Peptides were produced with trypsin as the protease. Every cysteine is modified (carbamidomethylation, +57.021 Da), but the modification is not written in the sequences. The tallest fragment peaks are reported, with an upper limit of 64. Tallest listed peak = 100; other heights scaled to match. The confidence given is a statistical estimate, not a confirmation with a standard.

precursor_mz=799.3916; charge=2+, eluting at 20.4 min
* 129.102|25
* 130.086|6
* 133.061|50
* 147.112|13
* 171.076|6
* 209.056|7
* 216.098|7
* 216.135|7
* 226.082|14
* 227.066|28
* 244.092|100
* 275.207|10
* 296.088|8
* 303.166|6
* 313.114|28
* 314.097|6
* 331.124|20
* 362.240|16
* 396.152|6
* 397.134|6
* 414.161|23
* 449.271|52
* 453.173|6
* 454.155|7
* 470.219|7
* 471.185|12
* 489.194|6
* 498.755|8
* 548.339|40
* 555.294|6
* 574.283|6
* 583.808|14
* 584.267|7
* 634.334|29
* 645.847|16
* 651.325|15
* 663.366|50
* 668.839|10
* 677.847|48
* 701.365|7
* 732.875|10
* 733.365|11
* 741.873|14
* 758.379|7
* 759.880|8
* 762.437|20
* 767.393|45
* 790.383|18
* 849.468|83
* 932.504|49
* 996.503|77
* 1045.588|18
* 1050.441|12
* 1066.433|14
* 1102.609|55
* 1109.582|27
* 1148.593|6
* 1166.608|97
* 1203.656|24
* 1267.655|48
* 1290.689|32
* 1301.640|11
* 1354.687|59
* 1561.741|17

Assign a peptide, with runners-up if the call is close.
{"DQSTGLM(ox)SVDVSSKK": "99%"}

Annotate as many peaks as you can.
- 129.102: y1-H2O
- 130.086: y1-NH3
- 147.112: y1
- 216.098: a2
- 216.135: int SK
- 226.082: b2-H2O
- 227.066: b2-NH3
- 244.092: b2
- 275.207: y2
- 303.166: int SSK
- 313.114: b3-H2O
- 314.097: b3-NH3
- 331.124: b3
- 362.240: y3
- 414.161: b4-H2O
- 449.271: y4
- 471.185: b5-H2O
- 489.194: b5
- 498.755: y9++
- 548.339: y5
- 555.294: y10++
- 583.808: y11++
- 584.267: b6-H2O
- 634.334: y12++
- 645.847: y13-CH4SO++
- 663.366: y6
- 668.839: y13-H2O++
- 677.847: y13++
- 732.875: y14-H2O++
- 733.365: y14-NH3++
- 741.873: y14++
- 762.437: y7
- 767.393: p-CH4SO++
- 790.383: p-H2O++
- 849.468: y8
- 932.504: y9-CH4SO
- 996.503: y9
- 1045.588: y10-CH4SO
- 1050.441: b10
- 1102.609: y11-CH4SO
- 1109.582: y10
- 1148.593: y11-H2O
- 1166.608: y11
- 1203.656: y12-CH4SO
- 1267.655: y12
- 1290.689: y13-CH4SO
- 1354.687: y13

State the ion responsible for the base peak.
Ion b2 is the peak at m/z 244.092: the first 2 residues (DQ), charge 1+.

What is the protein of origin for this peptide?
Vacuolar protein sorting-associated protein (SMACR_09548, A0A8S8ZY54), residues 1871 to 1885.

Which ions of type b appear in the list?
b2, b3, b5 and b10.